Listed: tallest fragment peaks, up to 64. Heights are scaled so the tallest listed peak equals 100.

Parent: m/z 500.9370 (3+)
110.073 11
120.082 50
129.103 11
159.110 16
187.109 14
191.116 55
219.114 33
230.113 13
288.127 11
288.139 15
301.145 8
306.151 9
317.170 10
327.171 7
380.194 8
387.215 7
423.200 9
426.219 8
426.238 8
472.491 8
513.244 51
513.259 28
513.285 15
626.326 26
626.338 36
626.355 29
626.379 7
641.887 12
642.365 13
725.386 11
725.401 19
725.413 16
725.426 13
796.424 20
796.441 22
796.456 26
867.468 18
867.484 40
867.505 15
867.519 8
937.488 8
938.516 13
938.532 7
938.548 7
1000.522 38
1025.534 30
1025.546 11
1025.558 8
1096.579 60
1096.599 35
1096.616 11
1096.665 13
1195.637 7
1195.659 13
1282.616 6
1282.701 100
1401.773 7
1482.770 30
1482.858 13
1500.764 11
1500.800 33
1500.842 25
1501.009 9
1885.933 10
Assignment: AFSVASAAAVLSHNR
Estimated confidence: near certain, 99%
Lower-ranked matches: none
Modifications: none | Calculated monoisotopic mass: 1499.7845 Da | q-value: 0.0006 | Protein: Dolichyl-diphosphooligosaccharide--protein glycosyltransferase subunit 2 (RPN2, P04844) | Residues: 252-266 | Precursor neutral mass: 1499.789 Da | Order not shown by the fragments: A1-F2, H13-R15
Annotation: 110.073 is immonium H, 120.082 is immonium F, 187.109 is internal SV, 191.116 is a2, 219.114 is b2, 230.113 is internal ASA, 288.139 is b3-H2O, 426.219 is y3, 513.259 is y4, 513.285 is y10^2, 626.338 is y5, 725.401 is y6, 796.441 is y7, 867.484 is y8, 938.516 is y9, 1025.546 is y10, 1096.579 is y11, 1195.659 is y12, 1282.701 is y13, 1500.800 is parent

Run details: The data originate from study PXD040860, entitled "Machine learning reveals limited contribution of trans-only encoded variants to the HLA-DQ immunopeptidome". The sample analysed here came from Homo sapiens. The sample: run type: fraction series; strain: IHW09090; material: HLA-homozygous B lymphoblastoid cells; medium: RPMI with 15% fetal bovine serum and sodium pyruvate; extract: HLA-DQ-bound peptides (SPVL3 antibody affinity eluate); fraction: RP-HPLC fraction 22. A protease was not used on the sample before the peptides were measured. Source instrument: TripleTOF 5600.